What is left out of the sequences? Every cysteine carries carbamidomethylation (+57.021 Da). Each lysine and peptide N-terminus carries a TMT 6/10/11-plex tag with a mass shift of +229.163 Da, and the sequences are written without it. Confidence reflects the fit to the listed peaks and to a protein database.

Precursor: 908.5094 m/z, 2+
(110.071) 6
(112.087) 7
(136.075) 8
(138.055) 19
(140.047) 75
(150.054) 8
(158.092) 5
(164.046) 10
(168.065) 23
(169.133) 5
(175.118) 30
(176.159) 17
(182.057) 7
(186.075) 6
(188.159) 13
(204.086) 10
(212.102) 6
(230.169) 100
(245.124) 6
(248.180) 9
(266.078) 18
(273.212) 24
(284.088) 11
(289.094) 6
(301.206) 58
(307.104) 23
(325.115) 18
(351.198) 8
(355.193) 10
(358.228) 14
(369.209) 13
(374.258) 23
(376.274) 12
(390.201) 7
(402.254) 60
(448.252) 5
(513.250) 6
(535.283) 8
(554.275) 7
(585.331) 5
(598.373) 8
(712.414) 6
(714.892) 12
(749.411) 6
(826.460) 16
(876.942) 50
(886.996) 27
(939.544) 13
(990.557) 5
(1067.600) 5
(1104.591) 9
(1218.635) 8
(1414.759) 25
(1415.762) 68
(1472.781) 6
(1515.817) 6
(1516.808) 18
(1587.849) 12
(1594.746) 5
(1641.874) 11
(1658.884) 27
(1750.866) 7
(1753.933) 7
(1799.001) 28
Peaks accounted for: 175.118 = y1 +R; 448.252 = y4 +SVS; 535.283 = y5 +S; 749.411 = y7 +TI; 990.557 = y9 +IQ; 1104.591 = y10 +N; 1218.635 = y11 +N; 1414.759 = y13 +PV; 1515.817 = y14 +T; 301.206 = b1 +A; 402.254 = b2 +T; 598.373 = b4 +PV; 712.414 = b5 +N; 826.460 = b6 +N; 939.544 = b7 +I; 1067.600 = b8 +Q; 1641.874 = b14; 158.092 = y1-NH3; 245.124 = y2-NH3; 273.212 = a1; 374.258 = a2; 112.087 = Imm-R-NH3; 230.169 = intact tag
Hits:
1. ATPVNNIQTISSVSR [almost certain, 99%]
PTMs: only the fixed ones | Formula: C74[13C]4H135N22[15N]O26 | Error: -0.6 ppm | Cleavages seen: 10 of 14 | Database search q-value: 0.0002 | Protein match: GATOR2 complex protein WDR24 (NEMVEDRAFT_v1g91072, A7RRV3) | Measured neutral mass: 1815.004 Da | Order not shown by the fragments: P3-V4, T9-I10, S12-S14

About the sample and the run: The sample analysed here came from Nematostella vectensis. Sample details: material: decellularized mesoglea (extracellular matrix). The proteins were cleaved with trypsin. The peptides were measured on Q Exactive.